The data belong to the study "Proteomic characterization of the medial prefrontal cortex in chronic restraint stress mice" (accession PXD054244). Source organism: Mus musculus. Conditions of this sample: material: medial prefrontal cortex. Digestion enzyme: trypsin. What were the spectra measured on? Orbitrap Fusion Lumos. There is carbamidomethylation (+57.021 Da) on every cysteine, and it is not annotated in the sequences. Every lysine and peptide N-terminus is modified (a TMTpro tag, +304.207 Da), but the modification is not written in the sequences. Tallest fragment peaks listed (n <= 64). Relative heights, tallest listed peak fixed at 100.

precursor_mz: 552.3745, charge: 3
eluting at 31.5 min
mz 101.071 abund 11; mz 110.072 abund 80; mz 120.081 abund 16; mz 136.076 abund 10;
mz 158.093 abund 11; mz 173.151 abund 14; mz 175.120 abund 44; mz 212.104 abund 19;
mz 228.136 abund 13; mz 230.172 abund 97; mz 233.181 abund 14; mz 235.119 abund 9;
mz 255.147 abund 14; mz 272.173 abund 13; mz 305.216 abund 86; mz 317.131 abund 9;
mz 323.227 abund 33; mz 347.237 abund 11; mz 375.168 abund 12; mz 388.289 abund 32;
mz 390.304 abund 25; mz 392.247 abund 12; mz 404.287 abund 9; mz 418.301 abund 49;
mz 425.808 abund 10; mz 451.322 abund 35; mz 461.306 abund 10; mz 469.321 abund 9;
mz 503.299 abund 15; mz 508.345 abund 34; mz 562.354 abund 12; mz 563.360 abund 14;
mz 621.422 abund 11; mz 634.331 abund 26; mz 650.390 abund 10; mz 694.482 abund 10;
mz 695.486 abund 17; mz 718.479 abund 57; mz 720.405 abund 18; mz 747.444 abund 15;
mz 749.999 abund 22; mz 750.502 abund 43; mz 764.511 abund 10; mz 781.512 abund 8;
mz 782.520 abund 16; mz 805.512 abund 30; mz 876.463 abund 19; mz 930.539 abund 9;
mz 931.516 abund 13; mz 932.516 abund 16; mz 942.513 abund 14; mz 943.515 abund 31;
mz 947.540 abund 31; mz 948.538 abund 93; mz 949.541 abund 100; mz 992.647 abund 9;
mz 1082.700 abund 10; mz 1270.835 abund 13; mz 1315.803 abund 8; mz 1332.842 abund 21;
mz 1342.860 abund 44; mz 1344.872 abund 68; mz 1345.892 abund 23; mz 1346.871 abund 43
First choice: LKSPLGK, probability 0.99
Chemical formula: C58[13C]21H138N12[15N]6O18
Theoretical neutral mass: 1654.0963 Da
Share of listed intensity explained: 21%
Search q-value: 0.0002
Source protein: SH3 and multiple ankyrin repeat domains protein 3 (Shank3, Q4ACU6)
Precursor neutral mass: 1654.102 Da
Assignments:
- intact tag, 305.216
- a1, 390.304
- b1, 418.301
- b2^2, 425.808
- y1, 451.322
- b3^2, 469.321
- y2, 508.345
- y3, 621.422
- y4, 718.479
- y5, 805.512